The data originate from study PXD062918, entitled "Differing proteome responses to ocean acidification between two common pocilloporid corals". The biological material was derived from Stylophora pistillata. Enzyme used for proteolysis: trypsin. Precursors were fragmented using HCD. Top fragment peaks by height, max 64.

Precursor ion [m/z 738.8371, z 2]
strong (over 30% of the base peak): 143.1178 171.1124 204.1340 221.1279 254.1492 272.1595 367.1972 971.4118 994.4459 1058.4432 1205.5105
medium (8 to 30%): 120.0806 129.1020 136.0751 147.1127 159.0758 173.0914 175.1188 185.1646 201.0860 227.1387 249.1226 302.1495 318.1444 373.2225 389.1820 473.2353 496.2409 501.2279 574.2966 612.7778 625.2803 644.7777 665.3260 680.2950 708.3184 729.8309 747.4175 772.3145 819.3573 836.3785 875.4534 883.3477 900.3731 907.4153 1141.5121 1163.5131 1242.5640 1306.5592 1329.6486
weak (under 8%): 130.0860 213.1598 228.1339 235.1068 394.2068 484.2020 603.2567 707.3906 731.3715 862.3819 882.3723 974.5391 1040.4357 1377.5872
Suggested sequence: VATFSAQM(ox)EEYGK
Probability: 99%
Could also be: nothing close
PTMs: oxidation on M8 | Monoisotopic mass: 1475.6602 Da | Precursor mass error: -0.4 ppm | Matched intensity: 77% | Bond coverage: 12 of 12 | Protein: Beta-soluble NSF attachment protein (Napb, A0A2B4S0Q8) | Location: 165-177 | Order taken from the database: none
Ions assigned:
  120.0806 imm(F)
  129.1020 y1-18
  130.0860 y1-17
  136.0751 imm(Y)
  143.1178 a2
  147.1127 y1
  159.0758 SA internal
  171.1124 b2
  173.0914 AT internal
  204.1340 y2
  221.1279 TF-28 internal
  235.1068 FS internal
  249.1226 TF internal
  254.1492 b3-18
  272.1595 b3
  367.1972 y3
  496.2409 y4
  603.2567 y10^2
  625.2803 y5
  644.7777 y11-18^2
  680.2950 y12-18^2
  708.3184 y6-64
  729.8309 precursor-18^2
  772.3145 y6
  836.3785 y7-64
  882.3723 y7-18
  883.3477 y7-17
  900.3731 y7
  907.4153 y8-64
  971.4118 y8
  994.4459 y9-64
  1040.4357 y9-18
  1058.4432 y9
  1141.5121 y10-64
  1205.5105 y10
  1242.5640 y11-64
  1306.5592 y11
  1377.5872 y12